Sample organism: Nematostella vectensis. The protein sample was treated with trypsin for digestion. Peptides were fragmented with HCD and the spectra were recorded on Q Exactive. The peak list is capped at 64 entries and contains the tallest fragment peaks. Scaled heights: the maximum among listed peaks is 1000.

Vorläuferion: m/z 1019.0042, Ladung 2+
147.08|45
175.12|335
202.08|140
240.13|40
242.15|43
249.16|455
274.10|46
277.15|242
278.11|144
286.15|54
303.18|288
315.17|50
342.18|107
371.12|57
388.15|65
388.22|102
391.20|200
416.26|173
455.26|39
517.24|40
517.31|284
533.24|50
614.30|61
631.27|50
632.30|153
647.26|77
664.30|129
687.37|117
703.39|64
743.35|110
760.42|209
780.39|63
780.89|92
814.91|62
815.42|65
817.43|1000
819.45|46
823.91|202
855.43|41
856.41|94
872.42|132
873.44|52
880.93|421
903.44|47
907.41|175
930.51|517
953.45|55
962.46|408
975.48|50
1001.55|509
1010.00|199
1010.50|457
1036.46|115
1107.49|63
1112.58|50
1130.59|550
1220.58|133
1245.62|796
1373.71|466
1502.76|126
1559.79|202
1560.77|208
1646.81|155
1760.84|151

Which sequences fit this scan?
IYNSGEKDEALGGWTIQR
Estimated confidence: 0.99

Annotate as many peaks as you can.
817.43 y7; 1245.62 y11; 1130.59 y10; 930.51 y8; 1001.55 y9; 1373.71 y12; 1010.50 p-NH3++; 249.16 a2; 880.93 y16++; 962.46 y17++; 175.12 y1; 303.18 y2; 517.31 y4; 277.15 b2; 1559.79 y14; 823.91 y15++; 391.20 b3; 1010.00 p-H2O++; 907.41 b8; 416.26 y3; 1646.81 y15; 1760.84 y16; 278.11 int YN; 202.08 int NS; 1220.58 b11; 872.42 y16-NH3++; 664.30 b6; 1502.76 y13; 687.37 y12++; 1036.46 b9; 780.89 y14++ M+1; 647.26 b6-NH3; 388.15 int NSGE; 703.39 y5; 780.39 y14++; 1107.49 b10; 814.91 y15-H2O++; 953.45 y17-H2O++; 286.15 y2-NH3; 1112.58 y10-H2O; 315.17 int GEK; 274.10 int SGE; 242.15 int IQ; 517.24 b5-H2O

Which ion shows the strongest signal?
m/z 817.43 is y7: the last 7 residues (GGWTIQR), charge 1+.